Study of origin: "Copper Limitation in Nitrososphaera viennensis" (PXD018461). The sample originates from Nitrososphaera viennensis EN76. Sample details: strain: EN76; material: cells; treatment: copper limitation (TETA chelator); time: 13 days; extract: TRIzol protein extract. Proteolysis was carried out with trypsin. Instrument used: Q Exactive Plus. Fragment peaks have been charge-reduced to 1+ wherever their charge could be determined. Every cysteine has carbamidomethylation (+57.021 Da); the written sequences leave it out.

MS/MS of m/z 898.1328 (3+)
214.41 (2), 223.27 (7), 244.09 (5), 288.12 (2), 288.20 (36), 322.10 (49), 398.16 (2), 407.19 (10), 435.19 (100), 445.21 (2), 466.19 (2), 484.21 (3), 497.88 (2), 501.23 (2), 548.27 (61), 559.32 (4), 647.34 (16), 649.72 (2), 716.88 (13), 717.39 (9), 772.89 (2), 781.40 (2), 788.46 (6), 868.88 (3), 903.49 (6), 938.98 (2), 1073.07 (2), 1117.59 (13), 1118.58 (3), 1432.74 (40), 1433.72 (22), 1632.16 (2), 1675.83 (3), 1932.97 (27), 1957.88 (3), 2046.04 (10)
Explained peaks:
288.20  y2 +LR
559.32  y5 +GVD
788.46  y7 +KT
903.49  y8 +D
1117.59  y10 +VD
1432.74  y13 +PAF
716.88  y13(2+)
781.40  y14(2+) +E
1675.83  y15 +N
1932.97  y18 +GSL
2046.04  y19 +I
1073.07  y20(2+) +V
322.10  b2 +(carb)-DY
435.19  b3 +L
548.27  b4 +I
647.34  b5 +V
407.19  a3
244.09  internal NE
445.21  internal EPAF
Best hit: (carb)-DYLIVIGSLNEPAFVDDKTGVDLR
How sure: fairly confident
Monoisotopic mass: 2691.3756 Da
Precursor error: +0.4 ppm
Matched intensity: 85%
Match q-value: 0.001
Taxon: Nitrososphaera viennensis
Residues the ladder does not order: D1-Y2, G7-L9, P12-F14, V15-D16, K18-T19, G20-D22, L23-R24